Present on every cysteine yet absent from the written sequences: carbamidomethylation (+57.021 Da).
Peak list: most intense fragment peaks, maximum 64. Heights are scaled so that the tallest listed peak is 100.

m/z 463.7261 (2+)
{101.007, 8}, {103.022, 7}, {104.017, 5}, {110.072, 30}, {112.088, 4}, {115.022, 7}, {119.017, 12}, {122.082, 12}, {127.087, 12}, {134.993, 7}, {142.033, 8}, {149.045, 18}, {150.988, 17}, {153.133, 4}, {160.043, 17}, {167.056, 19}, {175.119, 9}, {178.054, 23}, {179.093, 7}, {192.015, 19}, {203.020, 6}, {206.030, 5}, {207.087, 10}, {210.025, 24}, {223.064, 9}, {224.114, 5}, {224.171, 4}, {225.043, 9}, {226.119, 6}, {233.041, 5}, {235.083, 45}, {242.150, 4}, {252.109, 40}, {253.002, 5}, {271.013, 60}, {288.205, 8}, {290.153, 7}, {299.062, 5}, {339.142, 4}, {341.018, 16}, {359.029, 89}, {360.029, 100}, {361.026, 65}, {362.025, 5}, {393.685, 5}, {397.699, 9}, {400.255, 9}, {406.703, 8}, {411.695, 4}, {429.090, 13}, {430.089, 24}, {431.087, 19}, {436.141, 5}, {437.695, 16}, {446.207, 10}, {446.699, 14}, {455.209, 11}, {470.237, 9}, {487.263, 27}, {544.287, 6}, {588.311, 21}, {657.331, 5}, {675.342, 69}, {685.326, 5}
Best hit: NHSTPQSR
Estimated probability: 0.98
Alternatives: none
PTMs: none; Elemental formula: C36H59N15O14; Explained intensity: 28%; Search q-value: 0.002; Protein: Polynucleotide 5'-hydroxyl-kinase NOL9 (Nol9, Q3TZX8); Species: Mus musculus; Order taken from the database: P5-S7
Labelled peaks:
mz,ion
175.12,y1
487.26,y4
588.31,y5
675.34,y6
406.70,y7^2
252.11,b2
339.14,b3
470.24,y4-NH3
657.33,y6-H2O
397.70,y7-H2O^2
235.08,b2-NH3
224.11,a2
455.21,prec-NH3^2
110.07,Imm-H
112.09,Imm-R-NH3

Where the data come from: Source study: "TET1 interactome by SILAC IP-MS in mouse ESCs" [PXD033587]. The sample material stems from Mus musculus. Sample conditions: material: embryonic stem cells; silac mix: Tet1 FLAG IP (light) vs empty vector IP (heavy). Proteins were digested with trypsin. Fragmentation by HCD; spectra measured on LTQ Orbitrap Velos.